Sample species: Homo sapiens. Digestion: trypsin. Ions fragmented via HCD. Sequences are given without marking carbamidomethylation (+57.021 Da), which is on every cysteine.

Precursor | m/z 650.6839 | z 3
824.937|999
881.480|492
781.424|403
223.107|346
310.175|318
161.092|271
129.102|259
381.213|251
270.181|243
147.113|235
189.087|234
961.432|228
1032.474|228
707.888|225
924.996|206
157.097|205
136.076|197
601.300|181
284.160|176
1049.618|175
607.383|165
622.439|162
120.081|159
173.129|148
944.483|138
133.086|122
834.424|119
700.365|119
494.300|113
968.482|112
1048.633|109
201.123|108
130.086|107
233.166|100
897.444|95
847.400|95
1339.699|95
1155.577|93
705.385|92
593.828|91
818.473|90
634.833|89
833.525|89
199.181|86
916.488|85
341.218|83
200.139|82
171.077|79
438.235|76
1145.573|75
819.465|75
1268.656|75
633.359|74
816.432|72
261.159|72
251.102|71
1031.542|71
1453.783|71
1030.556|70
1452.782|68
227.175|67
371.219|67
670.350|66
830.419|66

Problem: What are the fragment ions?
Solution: y1 (147.113), y2 (310.175), y3 (381.213), y4 (494.300), y7 (818.473), y9 (1030.556), y10^2 (593.828), y12^2 (707.888), y13^2 (781.424), y14^2 (824.937), y15^2 (881.480), y16^2 (924.996), b2 (189.087), y1-18 (129.102), y1-17 (130.086), y14-17^2 (816.432), b2-18 (171.077), b3-18 (284.160), a2 (161.092), SL-28 internal (173.129), SL internal (201.123), FL-28 internal (233.166), FL internal (261.159), imm(F) (120.081), imm(Y) (136.076)

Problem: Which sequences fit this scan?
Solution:
#1 TSLSFLN[Deamidated]RPDLPNLAYK: 0.98

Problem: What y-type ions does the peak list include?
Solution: y1, y2, y3, y4, y7, y9, y10, y12, y13, y14, y15 and y16.

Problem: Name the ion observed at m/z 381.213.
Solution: Ion y3 is the peak at m/z 381.213: the last 3 residues (AYK), charge 1+.

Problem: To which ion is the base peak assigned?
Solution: m/z 824.937 is labelled y14^2, which refers to the last 14 residues (SFLNRPDLPNLAYK), charge 2+.